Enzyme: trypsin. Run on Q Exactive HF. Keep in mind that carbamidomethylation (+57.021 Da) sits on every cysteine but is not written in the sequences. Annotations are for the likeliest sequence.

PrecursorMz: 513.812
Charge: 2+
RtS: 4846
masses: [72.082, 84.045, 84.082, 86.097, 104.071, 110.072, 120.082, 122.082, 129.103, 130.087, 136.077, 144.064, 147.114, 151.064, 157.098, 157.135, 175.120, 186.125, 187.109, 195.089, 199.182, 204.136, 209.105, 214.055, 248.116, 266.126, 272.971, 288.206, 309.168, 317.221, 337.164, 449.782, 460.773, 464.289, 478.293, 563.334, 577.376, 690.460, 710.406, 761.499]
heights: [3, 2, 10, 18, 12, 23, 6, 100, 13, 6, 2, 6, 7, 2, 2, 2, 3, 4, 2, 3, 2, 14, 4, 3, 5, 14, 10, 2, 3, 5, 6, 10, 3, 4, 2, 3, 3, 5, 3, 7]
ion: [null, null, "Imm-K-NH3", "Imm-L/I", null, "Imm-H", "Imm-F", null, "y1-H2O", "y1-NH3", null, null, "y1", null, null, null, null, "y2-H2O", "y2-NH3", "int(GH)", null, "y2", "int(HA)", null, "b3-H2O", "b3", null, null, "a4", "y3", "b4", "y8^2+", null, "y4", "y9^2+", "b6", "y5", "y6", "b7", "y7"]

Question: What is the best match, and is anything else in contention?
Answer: AGHAILFLGK - 0.99

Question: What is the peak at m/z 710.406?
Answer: The ion b7 gives the peak at m/z 710.406; it corresponds to the first 7 residues (AGHAILF), charge 1+.

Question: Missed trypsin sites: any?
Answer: No, none.

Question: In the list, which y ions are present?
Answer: y1, y2, y3, y4, y5, y6, y7, y8 and y9.